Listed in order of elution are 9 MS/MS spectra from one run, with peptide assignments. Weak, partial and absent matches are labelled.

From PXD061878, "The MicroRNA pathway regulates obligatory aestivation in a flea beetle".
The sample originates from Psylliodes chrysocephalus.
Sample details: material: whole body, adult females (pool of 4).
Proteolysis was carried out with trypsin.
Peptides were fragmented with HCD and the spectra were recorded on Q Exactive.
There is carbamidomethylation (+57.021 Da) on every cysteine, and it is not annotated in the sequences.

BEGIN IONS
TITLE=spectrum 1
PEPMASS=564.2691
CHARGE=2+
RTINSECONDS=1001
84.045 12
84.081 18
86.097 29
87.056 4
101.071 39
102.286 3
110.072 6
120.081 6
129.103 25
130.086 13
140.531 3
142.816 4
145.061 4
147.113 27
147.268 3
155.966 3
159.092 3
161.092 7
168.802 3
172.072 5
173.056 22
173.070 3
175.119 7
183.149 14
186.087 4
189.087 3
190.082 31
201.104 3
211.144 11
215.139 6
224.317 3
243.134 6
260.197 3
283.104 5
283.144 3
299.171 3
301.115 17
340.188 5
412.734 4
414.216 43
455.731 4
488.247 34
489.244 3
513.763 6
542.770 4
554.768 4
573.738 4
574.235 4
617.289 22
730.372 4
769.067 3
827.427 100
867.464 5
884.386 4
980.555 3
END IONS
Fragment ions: y7 at 827.43, y7^2 at 414.22, immonium Q at 101.07, y4 at 488.25, immonium L/I at 86.10, b2 at 173.06, y5 at 617.29, b3 at 301.12, internal PI-CO at 183.15, immonium E-H2O at 84.05, internal PI at 211.14, y1 at 175.12, internal IE-CO at 215.14, internal IE at 243.13, internal PIE at 340.19, b3-H2O at 283.10, y6 at 730.37, internal GQ at 186.09, a2 at 145.06
Proposed peptides:
  DGQPIEPSER 95%
Molecular formula: C46H74N14O19 | Error: -1.6 ppm | Matched intensity: 62% | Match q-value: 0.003 | Species: Psylliodes chrysocephalus | Observed mass: 1126.524 Da

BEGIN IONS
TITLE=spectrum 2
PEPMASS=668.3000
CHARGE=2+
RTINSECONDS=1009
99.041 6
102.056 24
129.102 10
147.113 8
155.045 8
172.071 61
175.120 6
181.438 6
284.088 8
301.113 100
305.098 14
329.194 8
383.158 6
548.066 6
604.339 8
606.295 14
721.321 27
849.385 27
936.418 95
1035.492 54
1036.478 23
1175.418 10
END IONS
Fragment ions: b3 at 301.11, y8 at 936.42, b2 at 172.07, y9 at 1035.49, y7 at 849.39, y6 at 721.32, immonium E at 102.06, y5 at 606.30, y3 at 329.19, b3-NH3 at 284.09, b2-NH3 at 155.05, y1 at 175.12, b4-NH3 at 383.16
Proposed peptides:
  NGEVSQDYNGPR 99%
Molecular formula: C54H82N18O22 | Error: +0.3 ppm | Matched intensity: 83% | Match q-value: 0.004 | Species: Psylliodes chrysocephalus | Observed mass: 1334.585 Da

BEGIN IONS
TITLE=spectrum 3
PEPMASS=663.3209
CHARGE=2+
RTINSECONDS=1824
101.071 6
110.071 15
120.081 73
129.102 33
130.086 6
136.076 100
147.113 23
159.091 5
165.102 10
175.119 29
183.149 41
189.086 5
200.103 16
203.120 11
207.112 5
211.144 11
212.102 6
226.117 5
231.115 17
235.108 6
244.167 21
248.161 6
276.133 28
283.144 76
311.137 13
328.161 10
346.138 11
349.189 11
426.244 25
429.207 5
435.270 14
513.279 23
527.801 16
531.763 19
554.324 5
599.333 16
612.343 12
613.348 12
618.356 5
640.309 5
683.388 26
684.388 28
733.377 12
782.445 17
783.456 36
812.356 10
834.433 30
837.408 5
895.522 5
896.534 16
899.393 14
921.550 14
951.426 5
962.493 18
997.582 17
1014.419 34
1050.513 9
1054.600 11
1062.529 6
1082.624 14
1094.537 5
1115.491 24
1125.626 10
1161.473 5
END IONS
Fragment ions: immonium F at 120.08, y8 at 834.43, y1 at 175.12, y9 at 962.49, b3-H2O at 346.14, immonium Q at 101.07, y6 at 618.36, a2 at 189.09
Proposed peptides:
  DTFQTDTAISAR 85%
  another sequence or form 15%
Molecular formula: C55H88N16O22 | Error: +1.0 ppm | Matched intensity: 16% | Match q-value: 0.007 | Species: Psylliodes chrysocephalus | Observed mass: 1324.627 Da
Likely co-fragmented peptide: AQQTLVAVSPPGR, 2+, precursor 662.37. Ions: b2 at 200.10, b3 at 328.16, y4 at 426.24, b4 at 429.21, y5 at 513.28, y6 at 612.34, y7 at 683.39

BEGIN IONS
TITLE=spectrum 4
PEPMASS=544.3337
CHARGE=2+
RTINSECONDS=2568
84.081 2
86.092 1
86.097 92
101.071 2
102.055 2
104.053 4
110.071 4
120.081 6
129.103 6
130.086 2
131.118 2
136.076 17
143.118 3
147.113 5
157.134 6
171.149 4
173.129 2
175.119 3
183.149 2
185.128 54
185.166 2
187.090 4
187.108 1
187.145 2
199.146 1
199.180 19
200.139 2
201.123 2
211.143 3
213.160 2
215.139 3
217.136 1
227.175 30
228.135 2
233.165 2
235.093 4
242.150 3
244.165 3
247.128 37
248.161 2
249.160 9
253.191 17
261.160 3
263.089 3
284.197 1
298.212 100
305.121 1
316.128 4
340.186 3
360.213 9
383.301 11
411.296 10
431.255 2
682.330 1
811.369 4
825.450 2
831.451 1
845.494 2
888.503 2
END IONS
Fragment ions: no ion series assigned
Proposed peptides: no reliable match
Observed mass: 1086.653 Da

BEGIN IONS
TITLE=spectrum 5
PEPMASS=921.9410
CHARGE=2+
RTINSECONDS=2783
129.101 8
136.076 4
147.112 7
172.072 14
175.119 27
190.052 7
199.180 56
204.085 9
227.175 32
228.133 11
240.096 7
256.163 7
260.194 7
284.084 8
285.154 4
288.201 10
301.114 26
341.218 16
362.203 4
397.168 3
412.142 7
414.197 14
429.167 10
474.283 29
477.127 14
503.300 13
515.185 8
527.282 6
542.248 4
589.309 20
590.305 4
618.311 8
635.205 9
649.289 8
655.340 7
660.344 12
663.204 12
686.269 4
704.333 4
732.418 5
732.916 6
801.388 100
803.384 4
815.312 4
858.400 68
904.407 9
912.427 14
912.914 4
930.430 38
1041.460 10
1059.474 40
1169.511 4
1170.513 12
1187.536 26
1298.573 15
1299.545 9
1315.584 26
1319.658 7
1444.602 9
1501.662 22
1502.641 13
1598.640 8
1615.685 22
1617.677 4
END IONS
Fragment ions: no ion series assigned
Proposed peptides: no peptide assigned
Observed mass: 1841.867 Da

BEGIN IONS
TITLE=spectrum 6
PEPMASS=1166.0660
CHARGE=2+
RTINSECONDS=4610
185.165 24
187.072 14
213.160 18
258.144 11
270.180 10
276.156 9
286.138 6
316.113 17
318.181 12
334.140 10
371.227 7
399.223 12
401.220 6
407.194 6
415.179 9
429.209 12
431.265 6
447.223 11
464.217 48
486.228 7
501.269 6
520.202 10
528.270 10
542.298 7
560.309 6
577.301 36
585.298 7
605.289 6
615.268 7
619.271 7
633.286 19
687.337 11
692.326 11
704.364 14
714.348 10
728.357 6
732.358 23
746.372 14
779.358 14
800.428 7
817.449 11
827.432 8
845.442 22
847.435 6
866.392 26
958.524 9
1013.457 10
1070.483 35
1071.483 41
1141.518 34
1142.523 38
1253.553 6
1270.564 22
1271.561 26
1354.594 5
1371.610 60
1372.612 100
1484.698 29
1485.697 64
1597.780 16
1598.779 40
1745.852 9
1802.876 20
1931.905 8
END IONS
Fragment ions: no ion series assigned
Proposed peptides: unidentified
Observed mass: 2330.117 Da
Seems to contain ions of: LVGEEGFLITEAGFSSDIGMEK, 2+, precursor 1165.06. Ions: b2 at 213.16, b3 at 270.18, y2 at 276.16, b4 at 399.22, y3 at 407.19, y4 at 464.22, b5 at 528.27, y5 at 577.30, y6 at 692.33, b7 at 732.36, y7 at 779.36, b8 at 845.44, y8 at 866.39, b9 at 958.52, y9 at 1013.46, y10 at 1070.48, y11 at 1141.52, y12 at 1270.56, y13 at 1371.61, y14 at 1484.70, y15 at 1597.78

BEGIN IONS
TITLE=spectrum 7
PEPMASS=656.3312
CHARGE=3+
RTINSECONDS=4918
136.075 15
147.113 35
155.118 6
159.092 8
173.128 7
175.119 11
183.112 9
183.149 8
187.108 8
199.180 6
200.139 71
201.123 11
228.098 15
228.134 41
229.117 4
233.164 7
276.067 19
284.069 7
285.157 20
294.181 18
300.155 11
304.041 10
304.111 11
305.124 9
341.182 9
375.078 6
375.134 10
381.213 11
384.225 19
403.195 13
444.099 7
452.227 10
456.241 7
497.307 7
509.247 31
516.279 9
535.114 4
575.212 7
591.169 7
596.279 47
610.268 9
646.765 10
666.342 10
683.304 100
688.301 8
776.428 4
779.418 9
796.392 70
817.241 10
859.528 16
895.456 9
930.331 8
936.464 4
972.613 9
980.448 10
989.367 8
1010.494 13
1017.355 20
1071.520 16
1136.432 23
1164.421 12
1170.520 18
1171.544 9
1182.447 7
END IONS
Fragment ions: no ion series assigned
Proposed peptides: none found
Observed mass: 1965.972 Da

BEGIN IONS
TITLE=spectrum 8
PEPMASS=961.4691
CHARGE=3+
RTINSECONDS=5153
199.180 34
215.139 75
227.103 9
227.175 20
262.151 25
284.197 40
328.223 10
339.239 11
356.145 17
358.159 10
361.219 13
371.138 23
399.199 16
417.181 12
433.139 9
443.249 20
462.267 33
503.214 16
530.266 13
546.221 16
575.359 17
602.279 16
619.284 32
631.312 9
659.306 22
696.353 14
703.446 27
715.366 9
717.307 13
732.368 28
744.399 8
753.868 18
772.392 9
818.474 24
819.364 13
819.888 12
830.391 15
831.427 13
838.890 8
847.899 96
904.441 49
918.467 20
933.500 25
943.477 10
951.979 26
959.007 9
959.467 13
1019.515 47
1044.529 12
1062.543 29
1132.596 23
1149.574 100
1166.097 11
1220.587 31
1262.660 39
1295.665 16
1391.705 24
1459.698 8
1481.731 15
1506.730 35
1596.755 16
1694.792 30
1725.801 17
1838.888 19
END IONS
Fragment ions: no ion series assigned
Proposed peptides: unknown
Observed mass: 2881.385 Da

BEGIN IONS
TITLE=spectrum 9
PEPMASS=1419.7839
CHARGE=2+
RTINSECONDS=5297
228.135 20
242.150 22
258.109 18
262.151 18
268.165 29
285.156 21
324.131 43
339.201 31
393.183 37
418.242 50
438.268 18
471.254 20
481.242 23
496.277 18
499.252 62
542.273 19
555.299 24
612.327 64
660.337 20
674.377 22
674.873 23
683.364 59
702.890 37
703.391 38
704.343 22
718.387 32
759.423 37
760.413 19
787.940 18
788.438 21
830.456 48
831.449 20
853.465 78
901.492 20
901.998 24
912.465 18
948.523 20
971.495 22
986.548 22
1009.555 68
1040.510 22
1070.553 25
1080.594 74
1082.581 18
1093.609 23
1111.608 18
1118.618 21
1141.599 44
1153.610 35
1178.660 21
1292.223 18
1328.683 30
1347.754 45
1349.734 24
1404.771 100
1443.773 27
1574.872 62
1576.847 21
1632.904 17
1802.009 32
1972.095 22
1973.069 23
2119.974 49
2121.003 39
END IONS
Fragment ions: no ion series assigned
Proposed peptides: no peptide assigned
Observed mass: 2837.553 Da